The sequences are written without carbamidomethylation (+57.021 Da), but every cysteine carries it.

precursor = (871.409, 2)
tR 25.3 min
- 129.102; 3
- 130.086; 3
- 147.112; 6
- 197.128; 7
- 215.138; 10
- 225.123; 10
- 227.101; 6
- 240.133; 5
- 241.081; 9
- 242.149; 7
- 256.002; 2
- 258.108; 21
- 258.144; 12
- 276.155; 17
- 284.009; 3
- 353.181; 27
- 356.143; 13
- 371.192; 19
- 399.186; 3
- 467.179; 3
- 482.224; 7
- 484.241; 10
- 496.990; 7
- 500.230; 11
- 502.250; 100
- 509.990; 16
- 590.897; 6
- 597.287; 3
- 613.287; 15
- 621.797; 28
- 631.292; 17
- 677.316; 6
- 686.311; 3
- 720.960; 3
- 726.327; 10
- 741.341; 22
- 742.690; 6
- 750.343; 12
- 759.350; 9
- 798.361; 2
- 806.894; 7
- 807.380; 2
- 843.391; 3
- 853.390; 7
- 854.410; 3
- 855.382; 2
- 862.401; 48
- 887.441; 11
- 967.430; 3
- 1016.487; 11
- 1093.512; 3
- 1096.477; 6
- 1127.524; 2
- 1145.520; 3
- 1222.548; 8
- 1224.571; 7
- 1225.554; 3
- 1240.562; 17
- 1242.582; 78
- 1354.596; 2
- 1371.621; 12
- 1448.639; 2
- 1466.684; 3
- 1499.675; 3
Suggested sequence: ELQEPEEKQEPEEK [0.99]
Mods: none; Chemical formula: C73H116N18O31; Matched intensity: 87%; Protein: Testis-specific serine kinase substrate (TSKS, Q9UJT2); Position in protein: 242-255; Species: Homo sapiens; Stretches of unproven order: P11-E12
Matched peaks: 129.102 y1-H2O, 130.086 y1-NH3, 147.112 y1, 215.138 a2, 225.123 b2-H2O, 227.101 int EP, 242.149 int LQ, 258.108 int QE, 258.144 y2-H2O, 276.155 y2, 353.181 b3-H2O, 356.143 int EPE, 371.192 b3, 482.224 b4-H2O, 484.241 y4-H2O, 500.230 b4, 502.250 y4, 597.287 b5, 613.287 y5-H2O, 621.797 y10^2, 631.292 y5, 677.316 y11-H2O^2, 686.311 y11^2, 726.327 b6, 741.341 y6-H2O, 750.343 y12^2, 759.350 y6, 798.361 b13^2, 806.894 y13^2, 855.382 b7, 862.401 parent-H2O^2, 887.441 y7, 1016.487 y8, 1093.512 b9-H2O, 1127.524 y9-H2O, 1145.520 y9, 1222.548 b10-H2O, 1224.571 y10-H2O, 1225.554 y10-NH3, 1240.562 b10, 1242.582 y10, 1354.596 y11-NH3, 1371.621 y11, 1448.639 b12-H2O, 1466.684 b12, 1499.675 y12

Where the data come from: The origin of the sample is Homo sapiens. Fragmentation was done with HCD.